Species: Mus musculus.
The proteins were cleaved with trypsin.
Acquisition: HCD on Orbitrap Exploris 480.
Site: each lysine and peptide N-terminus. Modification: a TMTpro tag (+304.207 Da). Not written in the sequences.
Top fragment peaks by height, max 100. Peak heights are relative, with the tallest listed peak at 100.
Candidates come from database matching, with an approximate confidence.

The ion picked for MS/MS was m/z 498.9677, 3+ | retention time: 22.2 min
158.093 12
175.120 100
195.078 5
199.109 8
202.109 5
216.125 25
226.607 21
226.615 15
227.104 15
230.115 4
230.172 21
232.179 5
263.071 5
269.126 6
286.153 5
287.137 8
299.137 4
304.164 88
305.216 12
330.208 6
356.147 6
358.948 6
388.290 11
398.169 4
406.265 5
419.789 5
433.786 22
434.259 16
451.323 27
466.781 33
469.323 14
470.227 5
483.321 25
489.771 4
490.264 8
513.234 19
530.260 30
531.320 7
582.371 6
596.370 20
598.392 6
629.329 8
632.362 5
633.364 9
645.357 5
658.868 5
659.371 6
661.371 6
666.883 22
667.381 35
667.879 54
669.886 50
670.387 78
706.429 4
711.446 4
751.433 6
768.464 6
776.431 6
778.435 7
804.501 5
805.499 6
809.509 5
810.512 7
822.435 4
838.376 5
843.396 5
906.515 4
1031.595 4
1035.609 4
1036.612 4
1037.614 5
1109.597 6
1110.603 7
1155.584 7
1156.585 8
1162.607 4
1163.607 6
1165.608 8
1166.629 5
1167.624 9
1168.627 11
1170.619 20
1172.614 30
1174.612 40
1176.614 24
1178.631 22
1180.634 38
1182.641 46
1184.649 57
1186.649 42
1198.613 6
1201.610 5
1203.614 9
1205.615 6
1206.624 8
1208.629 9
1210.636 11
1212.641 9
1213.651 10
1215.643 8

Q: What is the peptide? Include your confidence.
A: EKVPEER
Confidence in the match: near certain, 98%
Also possible: -

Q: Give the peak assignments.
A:
- y1 +R, 175.120
- y2 +E, 304.164
- y4 +PE, 530.260
- y5 +V, 629.329
- y6^2+ +K, 531.320
- b1 +E, 434.259
- b2^2+ +K, 433.786
- b3^2+ +V, 483.321
- b5^2+ +PE, 596.370
- y1-NH3, 158.093
- y2-H2O, 286.153
- y2-NH3, 287.137
- y4-NH3, 513.234
- a1, 406.265
- int. PEE, 356.147
- intact tag, 305.216